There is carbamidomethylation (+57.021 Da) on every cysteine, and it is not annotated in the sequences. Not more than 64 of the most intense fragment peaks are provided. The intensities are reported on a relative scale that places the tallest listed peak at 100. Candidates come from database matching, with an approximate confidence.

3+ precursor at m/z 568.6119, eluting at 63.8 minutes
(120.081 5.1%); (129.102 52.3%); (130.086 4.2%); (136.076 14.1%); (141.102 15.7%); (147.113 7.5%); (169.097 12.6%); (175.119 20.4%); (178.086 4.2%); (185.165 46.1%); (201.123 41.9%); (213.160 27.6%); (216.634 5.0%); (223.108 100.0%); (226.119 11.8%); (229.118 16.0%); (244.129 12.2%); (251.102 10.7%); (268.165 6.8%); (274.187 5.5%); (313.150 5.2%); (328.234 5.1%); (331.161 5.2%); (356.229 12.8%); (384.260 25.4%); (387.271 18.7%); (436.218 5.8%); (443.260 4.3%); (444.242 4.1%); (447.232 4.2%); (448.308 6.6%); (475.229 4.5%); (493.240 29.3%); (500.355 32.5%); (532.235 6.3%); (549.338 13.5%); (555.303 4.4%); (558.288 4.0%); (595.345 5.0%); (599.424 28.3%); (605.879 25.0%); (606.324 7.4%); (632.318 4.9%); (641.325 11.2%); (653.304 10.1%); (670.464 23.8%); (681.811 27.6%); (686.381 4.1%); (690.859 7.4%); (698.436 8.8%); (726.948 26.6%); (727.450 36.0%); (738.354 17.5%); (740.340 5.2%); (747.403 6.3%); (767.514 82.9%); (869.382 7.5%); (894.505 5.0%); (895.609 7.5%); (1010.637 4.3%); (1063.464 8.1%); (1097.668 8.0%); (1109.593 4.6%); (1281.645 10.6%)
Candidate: DLIGK(gg)GHEEFASMR
Conf.: very high
Next best: nothing close
Molecular formula: C72H114N22O24S | Calculated mass: 1702.8097 Da | Share of listed intensity explained: 16% | Backbone bonds with an ion: 7 of 13 | From protein: Ubiquitin carboxyl-terminal hydrolase 14 (A0A0F7SP68) | Location: 389-402 | Organism: Phaffia rhodozyma | Neutral mass: 1702.814 Da | Order not fixed by the main ion series: D1-L2, G6-H7, E9-M13
Ion assignments: 120.08 -> immonium F, 175.12 -> y1, 201.12 -> a2, 229.12 -> b2, 532.24 -> y9++, 653.30 -> y10++, 681.81 -> y11++, 738.35 -> y12++, 740.34 -> y6, 869.38 -> y7, 1063.46 -> y9

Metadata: The specimen is from Phaffia rhodozyma. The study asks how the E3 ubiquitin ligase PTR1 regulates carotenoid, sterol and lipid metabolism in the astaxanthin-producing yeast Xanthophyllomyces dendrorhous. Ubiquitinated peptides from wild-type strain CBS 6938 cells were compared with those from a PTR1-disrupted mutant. The digestion used trypsin. Acquisition: HCD on Q Exactive HF-X.